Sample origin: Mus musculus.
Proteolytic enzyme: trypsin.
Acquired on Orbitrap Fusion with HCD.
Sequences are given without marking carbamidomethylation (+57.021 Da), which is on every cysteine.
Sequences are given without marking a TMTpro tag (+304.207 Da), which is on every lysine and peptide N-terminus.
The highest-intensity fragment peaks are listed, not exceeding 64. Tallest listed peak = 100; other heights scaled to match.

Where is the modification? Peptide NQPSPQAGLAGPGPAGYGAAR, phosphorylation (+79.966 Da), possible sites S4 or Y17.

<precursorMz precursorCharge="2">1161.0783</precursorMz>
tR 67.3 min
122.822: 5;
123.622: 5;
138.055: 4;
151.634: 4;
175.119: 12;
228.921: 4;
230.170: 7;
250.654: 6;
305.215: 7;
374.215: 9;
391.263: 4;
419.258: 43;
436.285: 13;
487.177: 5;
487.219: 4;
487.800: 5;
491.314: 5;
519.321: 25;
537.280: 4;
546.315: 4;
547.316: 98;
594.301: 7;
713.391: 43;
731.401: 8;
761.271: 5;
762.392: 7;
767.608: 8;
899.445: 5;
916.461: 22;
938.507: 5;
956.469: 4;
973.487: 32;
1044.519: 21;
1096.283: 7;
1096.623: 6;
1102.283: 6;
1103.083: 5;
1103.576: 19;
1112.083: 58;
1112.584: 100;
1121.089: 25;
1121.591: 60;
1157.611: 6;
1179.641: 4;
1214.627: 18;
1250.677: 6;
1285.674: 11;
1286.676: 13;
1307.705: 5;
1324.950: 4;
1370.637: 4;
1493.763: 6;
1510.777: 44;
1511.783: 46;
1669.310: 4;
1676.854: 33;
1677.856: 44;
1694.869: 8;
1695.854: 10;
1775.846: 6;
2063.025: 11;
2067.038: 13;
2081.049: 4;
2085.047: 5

A modification at S4 accounts for y10 at 916.461, y11 at 973.487 and y17 at 1510.777, whereas one at Y17 does not. Site = S4; peptide = NQPS[Phospho]PQAGLAGPGPAGYGAAR.

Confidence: very high, 99%
Fragment assignments: y1 +R 175.119 | y4 +GAA 374.215 | y5 +Y 537.280 | y6 +G 594.301 | y8 +PA 762.392 | y10 +PG 916.461 | y11 +G 973.487 | y12 +A 1044.519 | y13 +L 1157.611 | y14 +G 1214.627 | y15 +A 1285.674 | y17 +PQ 1510.777 | b1 +N 419.258 | b2 +Q 547.316 | y10-NH3 899.445 | y11-NH3 956.469 | y17-NH3 1493.763 | y19-H3PO4 1676.854 | b4-H3PO4 713.391 | b6-H3PO4 938.507 | b9-H3PO4 1179.641 | b10-H3PO4 1250.677 | b11-H3PO4 1307.705 | a1 391.263 | a2 519.321 | prec-H3PO4++ 1112.083 | cleaved tag 305.215 | prec-H3PO4++ M+1 1112.584 | y15 M+1 1286.676 | y17 M+1 1511.783 | y19-H3PO4 M+1 1677.856